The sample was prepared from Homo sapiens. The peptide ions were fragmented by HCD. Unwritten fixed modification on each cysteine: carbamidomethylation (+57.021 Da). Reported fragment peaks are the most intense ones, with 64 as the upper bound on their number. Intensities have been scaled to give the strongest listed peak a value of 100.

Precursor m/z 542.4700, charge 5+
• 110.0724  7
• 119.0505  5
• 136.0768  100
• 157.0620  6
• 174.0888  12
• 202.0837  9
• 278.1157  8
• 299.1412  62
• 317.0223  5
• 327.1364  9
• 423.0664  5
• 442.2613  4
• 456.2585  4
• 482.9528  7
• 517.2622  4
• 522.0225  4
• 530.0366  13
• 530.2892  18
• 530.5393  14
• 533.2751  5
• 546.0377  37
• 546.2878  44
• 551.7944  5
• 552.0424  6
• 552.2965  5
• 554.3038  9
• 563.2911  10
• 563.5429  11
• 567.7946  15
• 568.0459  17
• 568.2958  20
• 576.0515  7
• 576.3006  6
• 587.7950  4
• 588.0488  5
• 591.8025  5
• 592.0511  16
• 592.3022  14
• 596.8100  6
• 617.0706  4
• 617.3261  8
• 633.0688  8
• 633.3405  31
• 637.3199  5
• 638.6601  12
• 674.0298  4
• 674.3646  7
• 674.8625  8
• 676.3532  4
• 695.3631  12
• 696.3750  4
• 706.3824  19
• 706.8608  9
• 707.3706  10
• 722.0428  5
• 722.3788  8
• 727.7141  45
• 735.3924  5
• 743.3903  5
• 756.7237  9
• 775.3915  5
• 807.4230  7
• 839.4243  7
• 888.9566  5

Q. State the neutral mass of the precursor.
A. 2707.314 Da, which is the difference m/z − 1.00728 multiplied by 5.

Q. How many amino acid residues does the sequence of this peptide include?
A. 24 residues long.

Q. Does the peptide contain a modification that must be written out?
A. Yes, oxidation on M12.

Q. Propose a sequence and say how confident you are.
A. YYNSPGLHVQHM(+15.99)GTSHGITRPSPR
Match confidence: secure

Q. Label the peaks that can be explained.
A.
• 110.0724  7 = immonium H
• 119.0505  5 = unassigned
• 136.0768  100 = immonium Y
• 157.0620  6 = unassigned
• 174.0888  12 = internal-NS-CO
• 202.0837  9 = internal-NS
• 278.1157  8 = internal-YN
• 299.1412  62 = a2
• 317.0223  5 = unassigned
• 327.1364  9 = b2
• 423.0664  5 = unassigned
• 442.2613  4 = y8 2+
• 456.2585  4 = y4
• 482.9528  7 = unassigned
• 517.2622  4 = y14 3+
• 522.0225  4 = unassigned
• 530.0366  13 = unassigned
• 530.2892  18 = unassigned
• 530.5393  14 = unassigned
• 533.2751  5 = unassigned
• 546.0377  37 = unassigned
• 546.2878  44 = unassigned
• 551.7944  5 = unassigned
• 552.0424  6 = unassigned
• 552.2965  5 = unassigned
• 554.3038  9 = y10 2+
• 563.2911  10 = unassigned
• 563.5429  11 = unassigned
• 567.7946  15 = unassigned
• 568.0459  17 = unassigned
• 568.2958  20 = unassigned
• 576.0515  7 = unassigned
• 576.3006  6 = unassigned
• 587.7950  4 = unassigned
• 588.0488  5 = unassigned
• 591.8025  5 = unassigned
• 592.0511  16 = unassigned
• 592.3022  14 = unassigned
• 596.8100  6 = unassigned
• 617.0706  4 = unassigned
• 617.3261  8 = unassigned
• 633.0688  8 = unassigned
• 633.3405  31 = y12 2+
• 637.3199  5 = unassigned
• 638.6601  12 = y17 3+
• 674.0298  4 = unassigned
• 674.3646  7 = unassigned
• 674.8625  8 = y13-CH4SO 2+
• 676.3532  4 = y18 3+
• 695.3631  12 = y19 3+
• 696.3750  4 = y6-NH3
• 706.3824  19 = unassigned
• 706.8608  9 = y13 2+
• 707.3706  10 = unassigned
• 722.0428  5 = unassigned
• 722.3788  8 = unassigned
• 727.7141  45 = y20 3+
• 735.3924  5 = unassigned
• 743.3903  5 = y14-CH4SO 2+
• 756.7237  9 = y21 3+
• 775.3915  5 = y14 2+
• 807.4230  7 = y15-CH4SO 2+
• 839.4243  7 = y15 2+
• 888.9566  5 = y16 2+

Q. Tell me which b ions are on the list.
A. b2.

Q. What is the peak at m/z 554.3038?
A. m/z 554.3038, ion y10 2+, the last 10 residues (SHGITRPSPR), charge 2+.

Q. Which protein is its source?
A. Coiled-coil domain-containing protein 6 (CCDC6, Q16204), residues 392 to 415.

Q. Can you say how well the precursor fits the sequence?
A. Calculated m/z 542.4680 implies an error of +3.6 ppm.